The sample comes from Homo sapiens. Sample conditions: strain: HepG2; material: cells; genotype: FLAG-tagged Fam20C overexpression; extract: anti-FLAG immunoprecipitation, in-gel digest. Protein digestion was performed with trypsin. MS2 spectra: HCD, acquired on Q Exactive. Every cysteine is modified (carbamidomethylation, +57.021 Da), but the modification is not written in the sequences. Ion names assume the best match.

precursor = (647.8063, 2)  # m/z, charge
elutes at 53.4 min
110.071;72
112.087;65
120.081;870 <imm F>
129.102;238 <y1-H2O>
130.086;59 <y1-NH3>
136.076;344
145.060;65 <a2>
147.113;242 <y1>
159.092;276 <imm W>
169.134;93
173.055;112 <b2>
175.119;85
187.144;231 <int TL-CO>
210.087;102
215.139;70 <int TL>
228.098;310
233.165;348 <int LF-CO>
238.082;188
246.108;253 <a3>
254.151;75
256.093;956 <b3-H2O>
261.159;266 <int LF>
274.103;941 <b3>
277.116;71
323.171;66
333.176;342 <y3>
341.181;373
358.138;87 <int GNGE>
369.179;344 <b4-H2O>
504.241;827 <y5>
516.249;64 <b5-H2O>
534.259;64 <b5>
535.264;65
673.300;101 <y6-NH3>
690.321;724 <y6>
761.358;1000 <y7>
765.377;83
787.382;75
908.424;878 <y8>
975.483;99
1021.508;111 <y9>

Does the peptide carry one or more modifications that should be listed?
No, none to report.

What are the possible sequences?
DGTLFAWGNGEK, probability 99%

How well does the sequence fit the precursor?
Since the calculated m/z is 647.8068, the error works out to -0.7 ppm.

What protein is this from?
Eukaryotic translation initiation factor 2A (EIF2A, Q9BY44), residues 47 to 58.

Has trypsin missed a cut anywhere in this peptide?
Missed sites: 0.